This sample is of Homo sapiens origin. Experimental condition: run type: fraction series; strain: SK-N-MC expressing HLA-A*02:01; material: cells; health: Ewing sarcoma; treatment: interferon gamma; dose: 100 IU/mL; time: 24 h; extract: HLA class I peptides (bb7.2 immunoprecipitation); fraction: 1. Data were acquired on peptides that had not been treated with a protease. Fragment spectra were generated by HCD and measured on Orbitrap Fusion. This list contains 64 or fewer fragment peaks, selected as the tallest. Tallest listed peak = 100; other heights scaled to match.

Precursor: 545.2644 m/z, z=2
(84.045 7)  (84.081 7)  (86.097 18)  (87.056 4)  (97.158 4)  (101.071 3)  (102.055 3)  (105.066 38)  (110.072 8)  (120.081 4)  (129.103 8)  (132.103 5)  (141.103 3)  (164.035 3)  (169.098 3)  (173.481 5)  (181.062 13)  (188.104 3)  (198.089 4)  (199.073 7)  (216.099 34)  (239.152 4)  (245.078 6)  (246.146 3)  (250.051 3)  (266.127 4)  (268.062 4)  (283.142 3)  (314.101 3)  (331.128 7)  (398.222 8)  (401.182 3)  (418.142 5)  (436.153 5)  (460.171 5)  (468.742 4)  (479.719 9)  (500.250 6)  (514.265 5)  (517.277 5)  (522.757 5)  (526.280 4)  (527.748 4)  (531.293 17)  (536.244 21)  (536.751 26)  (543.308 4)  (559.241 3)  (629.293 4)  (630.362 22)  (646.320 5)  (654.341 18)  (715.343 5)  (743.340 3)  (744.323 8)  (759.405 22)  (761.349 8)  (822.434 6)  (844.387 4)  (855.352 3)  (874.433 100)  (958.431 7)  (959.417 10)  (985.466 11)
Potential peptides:
- SQDEVRENI (very strong)
Modifications: none | Monoisotopic mass: 1088.5098 Da | Mass error: +4.1 ppm | Intensity explained: 58% | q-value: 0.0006 | Protein: 3-hydroxy-3-methylglutaryl-coenzyme A reductase (HMGCR, P04035) | Location: 149-157 | Species: Homo sapiens | Residues the ladder does not order: S1-Q2
Labelled peaks:
- imm. E-H2O, 84.05
- imm. L/I, 86.10
- imm. N, 87.06
- imm. Q, 101.07
- imm. E, 102.06
- y1, 132.10
- a2, 188.10
- b2-H2O, 198.09
- b2-NH3, 199.07
- b2, 216.10
- int(DE), 245.08
- y2, 246.15
- b3-NH3, 314.10
- b3, 331.13
- b4, 460.17
- b8^2+, 479.72
- int(DEVR), 500.25
- y4-NH3, 514.27
- y4, 531.29
- precursor-NH3^2+, 536.75
- b5, 559.24
- y5, 630.36
- b6, 715.34
- y6, 759.41
- b7, 844.39
- y7, 874.43
- b8, 958.43
- y8-NH3, 985.47